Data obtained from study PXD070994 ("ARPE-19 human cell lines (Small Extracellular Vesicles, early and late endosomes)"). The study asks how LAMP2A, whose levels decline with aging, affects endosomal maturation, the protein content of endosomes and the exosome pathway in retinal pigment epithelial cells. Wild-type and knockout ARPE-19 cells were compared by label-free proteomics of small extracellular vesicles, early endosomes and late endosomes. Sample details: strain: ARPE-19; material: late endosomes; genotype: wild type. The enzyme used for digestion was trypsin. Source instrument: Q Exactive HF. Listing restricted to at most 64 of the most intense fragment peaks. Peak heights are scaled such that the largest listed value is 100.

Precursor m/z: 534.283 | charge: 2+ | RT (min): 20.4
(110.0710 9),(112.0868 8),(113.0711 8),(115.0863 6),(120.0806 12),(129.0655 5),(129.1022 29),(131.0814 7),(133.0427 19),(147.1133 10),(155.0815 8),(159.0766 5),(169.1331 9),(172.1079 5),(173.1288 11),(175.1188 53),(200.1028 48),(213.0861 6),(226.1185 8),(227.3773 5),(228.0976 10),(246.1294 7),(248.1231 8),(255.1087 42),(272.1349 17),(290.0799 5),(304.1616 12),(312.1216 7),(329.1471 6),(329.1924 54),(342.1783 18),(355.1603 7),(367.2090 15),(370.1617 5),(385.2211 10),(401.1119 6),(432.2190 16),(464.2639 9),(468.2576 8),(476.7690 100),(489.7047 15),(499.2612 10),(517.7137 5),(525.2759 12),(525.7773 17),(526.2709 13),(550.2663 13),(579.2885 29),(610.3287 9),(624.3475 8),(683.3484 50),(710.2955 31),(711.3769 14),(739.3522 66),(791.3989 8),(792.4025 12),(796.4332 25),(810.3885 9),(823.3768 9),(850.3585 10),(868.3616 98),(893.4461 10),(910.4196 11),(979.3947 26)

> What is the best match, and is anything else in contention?
DRLPQEPGR
Estimated probability: 99%
Also possible: none

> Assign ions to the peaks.
imm(R-NH3): 112.09
y1: 175.12
b2-NH3: 255.11
b2: 272.13
y3: 329.19
y6^2: 342.18
PQE internal: 355.16
b3-H2O: 367.21
b3: 385.22
b4-H2O: 464.26
y8-NH3^2: 468.26
y8^2: 476.77
p-H2O^2: 525.28
b5: 610.33
y6: 683.35
y7: 796.43
b8: 893.45